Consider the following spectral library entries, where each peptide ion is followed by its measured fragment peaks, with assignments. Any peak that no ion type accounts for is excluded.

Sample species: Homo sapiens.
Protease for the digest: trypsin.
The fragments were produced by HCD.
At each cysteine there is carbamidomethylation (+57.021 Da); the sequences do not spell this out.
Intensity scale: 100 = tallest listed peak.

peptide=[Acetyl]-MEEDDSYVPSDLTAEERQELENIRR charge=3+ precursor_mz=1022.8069
102.056,13 [imm. E]; 104.053,7 [imm. M]; 136.076,10 [imm. Y]; 146.063,10 [a1]; 174.059,22 [b1]; 175.119,35 [y1]; 241.082,8 [int EE-H2O]; 259.092,13 [int EE]; 279.677,7 [y4^2+]; 303.101,22 [b2];
356.108,10 [int EED-H2O]; 374.118,9 [int EED]; 400.741,7 [y6^2+]; 432.143,16 [b3]; 489.147,13 [int EEDD]; 547.170,9 [b4]; 662.198,7 [b5]; 671.861,11 [y10^2+]; 731.220,23 [b6-H2O]; 749.231,24 [b6];
870.454,6 [y14-NH3^2+]; 878.967,30 [y14^2+]; 879.470,46 [y14^2+ M+1]; 894.283,22 [b7-H2O]; 922.103,8 [y23^3+]; 965.118,11 [y24^3+]; 1016.794,10 [prec-H2O^3+]; 1017.137,24 [prec-NH3^3+]; 1020.022,35 [y17-NH3^2+]; 1028.527,100 [y17^2+];
1069.048,6 [y18-H2O^2+]; 1069.540,9 [y18-NH3^2+]; 1078.057,27 [y18^2+]; 1159.582,12 [y19^2+]; 1160.081,20 [y19^2+ M+1]; 1203.099,13 [y20^2+]; 1203.606,22 [y20^2+ M+1]; 1260.613,7 [y21^2+]; 1261.110,12 [y21^2+ M+1]; 1318.139,11 [y22^2+];
1374.145,6 [y23-NH3^2+]
Est. probability: 99%

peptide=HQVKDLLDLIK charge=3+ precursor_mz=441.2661
110.072,95 [imm. H]; 129.103,100 [y1-H2O]; 130.087,65 [y1-NH3]; 147.113,68 [y1]; 199.180,14 [int LL-CO]; 201.124,35 [int DL-CO]; 227.177,3 [int LL]; 229.118,26 [int DL]; 249.098,21 [b2-NH3]; 260.197,26 [y2];
266.124,46 [b2]; 295.655,16 [b5-H2O^2+]; 304.661,17 [b5^2+]; 342.202,30 [int DLL]; 347.178,14 [b3-H2O]; 361.205,18 [b6^2+]; 365.193,21 [b3]; 373.281,15 [y3]; 455.289,5 [int LLDL]; 457.229,7 [int DLLD];
475.258,24 [b8^2+]; 488.306,30 [y4]; 493.292,4 [b4]; 531.803,7 [b9^2+]; 584.368,5 [y5-NH3]; 590.303,5 [b5-H2O]; 601.390,25 [y5]; 608.315,12 [b5]; 714.474,11 [y6]; 721.393,12 [b6];
829.500,7 [y7]
Est. probability: 99%

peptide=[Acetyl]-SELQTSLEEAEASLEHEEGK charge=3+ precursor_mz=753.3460
102.056,14 [a1]; 204.135,15 [y2]; 259.093,7 [b2]; 315.169,4 [y3-H2O]; 330.133,5 [int EEA]; 333.178,10 [y3]; 372.180,5 [b3]; 462.222,9 [y4]; 500.241,4 [b4]; 599.282,28 [y5];
664.805,7 [y12^2+]; 720.323,6 [y13-H2O^2+]; 720.821,7 [y13-H2O^2+ M+1]; 728.325,21 [y6]; 729.327,26 [y13^2+]; 785.869,27 [y14^2+]; 841.409,16 [y7]; 928.444,42 [y8]; 999.476,100 [y9]; 1128.519,33 [y10];
1199.560,29 [y11]; 1310.597,7 [y12-H2O]; 1328.602,32 [y12]; 1457.647,17 [y13]
Est. probability: 90%

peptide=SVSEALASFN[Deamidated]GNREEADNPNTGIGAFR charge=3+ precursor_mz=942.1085
120.081,32 [imm. F]; 157.134,9 [int AL-CO]; 159.113,91 [a2]; 169.097,59 [b2-H2O]; 175.119,14 [y1]; 185.129,12 [int AL]; 187.108,31 [b2]; 217.082,53 [int SE]; 270.109,9 [int SEA-H2O]; 288.118,62 [int SEA];
385.172,9 [b4-H2O]; 418.230,32 [y8^2+]; 446.222,8 [a5]; 450.245,10 [y4]; 456.208,15 [b5-H2O]; 474.221,8 [b5]; 620.352,12 [y6]; 721.394,13 [y7]; 909.429,100 [y17^2+]; 932.491,31 [y9];
966.952,31 [y18^2+]; 1040.469,12 [y19^2+]; 1046.533,78 [y10]; 1083.976,27 [y20^2+]; 1119.504,37 [y21^2+]; 1176.055,12 [y22^2+]
Est. probability: 98%

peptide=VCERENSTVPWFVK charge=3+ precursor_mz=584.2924
120.081,18 [imm. F]; 129.103,13 [y1-H2O]; 130.087,12 [y1-NH3]; 147.113,22 [y1]; 246.182,17 [y2]; 256.145,14 [int PW-CO]; 260.106,10 [b2]; 284.139,31 [int PW]; 338.695,25 [y5^2+]; 393.250,23 [y3];
394.671,7 [b6^2+]; 429.182,7 [b7-H2O^2+]; 431.209,37 [int PWF]; 438.186,5 [b7^2+]; 479.707,10 [b8-H2O^2+]; 530.278,12 [y9-H2O^2+]; 579.326,14 [y4]; 673.349,8 [y11-NH3^2+]; 676.383,100 [y5]; 746.385,12 [y12^2+];
746.886,21 [y12^2+ M+1]; 775.451,13 [y6]; 788.338,9 [b6]; 826.401,31 [y13^2+]; 826.902,36 [y13^2+ M+1]; 875.366,8 [b7]; 948.416,10 [a8]; 958.409,17 [b8-H2O]; 976.414,35 [b8]; 1047.485,7 [a9];
1075.482,12 [b9]
Est. probability: 99%